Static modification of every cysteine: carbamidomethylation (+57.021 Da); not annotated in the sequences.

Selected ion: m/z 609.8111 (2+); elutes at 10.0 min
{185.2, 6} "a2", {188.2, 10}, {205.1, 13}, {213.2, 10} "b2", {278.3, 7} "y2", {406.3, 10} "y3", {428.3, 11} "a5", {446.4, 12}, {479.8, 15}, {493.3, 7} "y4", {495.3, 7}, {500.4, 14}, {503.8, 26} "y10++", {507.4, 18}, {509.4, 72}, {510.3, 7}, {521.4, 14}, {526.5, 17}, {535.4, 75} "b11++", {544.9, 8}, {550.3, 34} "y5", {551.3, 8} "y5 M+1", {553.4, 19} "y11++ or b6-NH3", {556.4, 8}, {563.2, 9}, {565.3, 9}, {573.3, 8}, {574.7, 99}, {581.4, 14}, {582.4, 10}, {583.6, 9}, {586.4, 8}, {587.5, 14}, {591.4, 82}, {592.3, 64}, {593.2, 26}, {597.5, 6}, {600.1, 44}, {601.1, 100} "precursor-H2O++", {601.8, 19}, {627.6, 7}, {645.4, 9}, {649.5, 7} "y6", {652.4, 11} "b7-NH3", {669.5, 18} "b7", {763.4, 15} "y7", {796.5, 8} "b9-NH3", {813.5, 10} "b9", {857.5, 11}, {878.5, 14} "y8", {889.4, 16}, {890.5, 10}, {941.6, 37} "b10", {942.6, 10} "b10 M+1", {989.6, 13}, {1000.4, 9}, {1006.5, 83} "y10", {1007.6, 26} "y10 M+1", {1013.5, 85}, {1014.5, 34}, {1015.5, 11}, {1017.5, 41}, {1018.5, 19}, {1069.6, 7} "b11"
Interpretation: IVGADNVGSKQM [secure, 99%]
Elemental formula: C50H87N15O18S
Error: +0.2 ppm
Matched intensity: 38%
Backbone bonds with an ion: 9 of 11
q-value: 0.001
Neutral mass: 1217.608 Da
Cleavage: one end was not made by the enzyme
Order taken from the database: I1-V2, G3-A4

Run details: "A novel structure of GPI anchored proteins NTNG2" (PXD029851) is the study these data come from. Source organism: Homo sapiens. Experimental condition: strain: Expi293F; material: purified protein from PI-PLC-released cell supernatant; genotype: transient expression of HA-NTNG2; extract: HA affinity purification, in-gel chymotrypsin digest. Enzymatic digestion was performed using chymotrypsin. Spectrometer: LTQ Orbitrap Velos. MS2 resolution: low (0.5 m/z tolerance).